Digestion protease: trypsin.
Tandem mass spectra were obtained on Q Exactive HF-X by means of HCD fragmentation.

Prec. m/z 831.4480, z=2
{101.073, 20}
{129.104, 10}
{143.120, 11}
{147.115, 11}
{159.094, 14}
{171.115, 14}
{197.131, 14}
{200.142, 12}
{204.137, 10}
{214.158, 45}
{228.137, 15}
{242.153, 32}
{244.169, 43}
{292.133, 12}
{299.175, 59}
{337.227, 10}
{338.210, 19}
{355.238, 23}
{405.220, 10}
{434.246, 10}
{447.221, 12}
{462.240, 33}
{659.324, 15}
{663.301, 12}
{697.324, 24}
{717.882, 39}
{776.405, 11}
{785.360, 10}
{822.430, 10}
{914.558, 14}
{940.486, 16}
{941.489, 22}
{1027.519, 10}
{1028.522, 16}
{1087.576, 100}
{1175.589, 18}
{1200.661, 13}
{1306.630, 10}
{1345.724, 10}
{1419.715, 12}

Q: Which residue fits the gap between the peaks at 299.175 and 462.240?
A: Gap 163.065: tyrosine (Y), residue mass 163.063.

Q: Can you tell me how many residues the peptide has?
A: Residue count: 16.

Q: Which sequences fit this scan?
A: AVQYLPTLLTN[Deamidated]GADGK
Chance of being right: 0.95
Runners-up: n/a

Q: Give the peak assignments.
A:
mz,ion
147.115,y1
204.137,y2
447.221,y5
663.301,y7
1087.576,y11
1200.661,y12
171.115,b2
299.175,b3
462.240,b4
129.104,y1-H2O
1345.724,y13-H2O
143.120,a2
434.246,a4
405.220,QYL internal
101.073,imm. Q